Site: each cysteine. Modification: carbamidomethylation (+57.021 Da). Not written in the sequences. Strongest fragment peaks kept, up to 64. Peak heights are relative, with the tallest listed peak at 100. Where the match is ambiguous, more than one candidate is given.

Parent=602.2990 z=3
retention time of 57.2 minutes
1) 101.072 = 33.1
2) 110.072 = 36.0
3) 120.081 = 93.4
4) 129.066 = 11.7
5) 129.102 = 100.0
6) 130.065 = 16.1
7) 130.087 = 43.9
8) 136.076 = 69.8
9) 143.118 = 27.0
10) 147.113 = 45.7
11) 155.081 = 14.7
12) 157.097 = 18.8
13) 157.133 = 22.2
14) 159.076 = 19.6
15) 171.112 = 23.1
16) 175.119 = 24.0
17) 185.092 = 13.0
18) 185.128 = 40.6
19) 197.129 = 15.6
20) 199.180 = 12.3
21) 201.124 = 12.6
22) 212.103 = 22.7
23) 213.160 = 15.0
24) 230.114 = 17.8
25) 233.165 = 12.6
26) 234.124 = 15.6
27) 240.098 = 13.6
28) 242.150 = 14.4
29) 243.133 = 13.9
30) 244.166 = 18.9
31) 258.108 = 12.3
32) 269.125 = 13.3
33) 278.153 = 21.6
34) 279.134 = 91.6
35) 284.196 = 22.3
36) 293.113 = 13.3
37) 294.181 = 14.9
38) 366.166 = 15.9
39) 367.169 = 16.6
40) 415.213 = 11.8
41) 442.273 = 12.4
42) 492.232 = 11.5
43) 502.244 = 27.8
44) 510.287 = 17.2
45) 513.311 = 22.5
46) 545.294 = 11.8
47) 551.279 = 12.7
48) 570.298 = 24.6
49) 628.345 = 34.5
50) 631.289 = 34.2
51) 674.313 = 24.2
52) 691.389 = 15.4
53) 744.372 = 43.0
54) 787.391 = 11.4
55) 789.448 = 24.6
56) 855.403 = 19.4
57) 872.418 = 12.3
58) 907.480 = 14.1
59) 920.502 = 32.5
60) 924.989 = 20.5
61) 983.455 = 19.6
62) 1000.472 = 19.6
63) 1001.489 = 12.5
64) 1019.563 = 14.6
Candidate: LGTQEYLQQLESHMK (prob. 0.99)
Modifications: none
Molecular formula: C78H125N21O26S
Explained intensity: 40%
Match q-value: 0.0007
Source protein: Enhancer of mRNA-decapping protein 4 (Edc4, Q3UJB9)
Position in protein: 1148-1162
Protein's organism: Mus musculus
Precursor neutral mass: 1803.875 Da
Annotated peaks: y1-H2O 129.10 | imm. Y 136.08 | y1 147.11 | y1-NH3 130.09 | y6 744.37 | imm. H 110.07 | y5 631.29 | imm. Q 101.07 | y4 502.24 | a2 143.12 | b6-H2O 674.31 | b2 171.11 | y2 278.15 | y8-NH3 983.46 | y7-NH3 855.40 | a3 244.17 | y3 415.21 | y8-NH3++ 492.23 | b7-H2O 787.39

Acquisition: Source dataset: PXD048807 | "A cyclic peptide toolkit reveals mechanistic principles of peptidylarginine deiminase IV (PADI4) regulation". The sample comes from Mus musculus. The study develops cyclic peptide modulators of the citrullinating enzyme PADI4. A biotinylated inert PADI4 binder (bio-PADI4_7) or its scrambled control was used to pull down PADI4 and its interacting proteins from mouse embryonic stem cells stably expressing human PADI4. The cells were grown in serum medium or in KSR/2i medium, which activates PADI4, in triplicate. Recorded for this sample: strain: E14 mouse embryonic stem cells; material: cell lysate; genotype: stable expression of human PADI4; extract: cyclic peptide pull-down. Proteolysis: trypsin. Acquisition: HCD on Q Exactive.